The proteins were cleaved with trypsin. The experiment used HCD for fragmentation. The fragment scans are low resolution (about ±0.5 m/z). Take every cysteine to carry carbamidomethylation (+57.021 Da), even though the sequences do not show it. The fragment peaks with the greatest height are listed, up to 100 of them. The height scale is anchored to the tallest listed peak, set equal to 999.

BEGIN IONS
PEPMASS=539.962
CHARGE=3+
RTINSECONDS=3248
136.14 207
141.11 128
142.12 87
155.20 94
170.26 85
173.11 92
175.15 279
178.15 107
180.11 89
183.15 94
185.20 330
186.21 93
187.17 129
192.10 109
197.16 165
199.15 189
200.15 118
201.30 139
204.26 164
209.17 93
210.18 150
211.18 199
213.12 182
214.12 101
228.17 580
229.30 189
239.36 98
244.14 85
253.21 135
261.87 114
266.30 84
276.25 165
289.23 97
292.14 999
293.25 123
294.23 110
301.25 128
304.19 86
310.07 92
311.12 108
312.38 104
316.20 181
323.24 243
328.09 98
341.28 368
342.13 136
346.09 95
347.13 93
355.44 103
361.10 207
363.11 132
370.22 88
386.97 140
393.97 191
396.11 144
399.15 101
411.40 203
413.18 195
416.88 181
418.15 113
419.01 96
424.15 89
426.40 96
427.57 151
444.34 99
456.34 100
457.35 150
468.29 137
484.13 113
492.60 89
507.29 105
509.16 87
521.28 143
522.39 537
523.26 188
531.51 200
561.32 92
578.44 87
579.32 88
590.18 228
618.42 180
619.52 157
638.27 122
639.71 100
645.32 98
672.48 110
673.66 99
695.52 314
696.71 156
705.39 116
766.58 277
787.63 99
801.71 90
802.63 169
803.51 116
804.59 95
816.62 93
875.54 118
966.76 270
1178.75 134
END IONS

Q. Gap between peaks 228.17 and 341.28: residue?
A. The spacing comes out at 113.11. That corresponds to leucine or isoleucine (L/I), residue mass 113.08.

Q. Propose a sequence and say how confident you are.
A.
1. VQIVPDEAAGQVHVR, confident, 99%

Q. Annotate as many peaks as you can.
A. 175.15 (y1+) | 411.40 (y3+) | 695.52 (y6+) | 766.58 (y7+) | 966.76 (y9+) | 484.13 (y9++) | 1178.75 (y11+) | 590.18 (y11++) | 639.71 (y12++) | 228.17 (b2+) | 341.28 (b3+) | 323.24 (b3-H2O+ or y9+++) | 696.71 (y6+ 13C)

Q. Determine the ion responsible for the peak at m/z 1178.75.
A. Peak at m/z 1178.75, assigned y11+: the last 11 residues (PDEAAGQVHVR), charge 1+.

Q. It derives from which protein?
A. Carbon monoxide dehydrogenase (DR_2247, Q9RS80), residues 63 to 77.

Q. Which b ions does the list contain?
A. b2 and b3.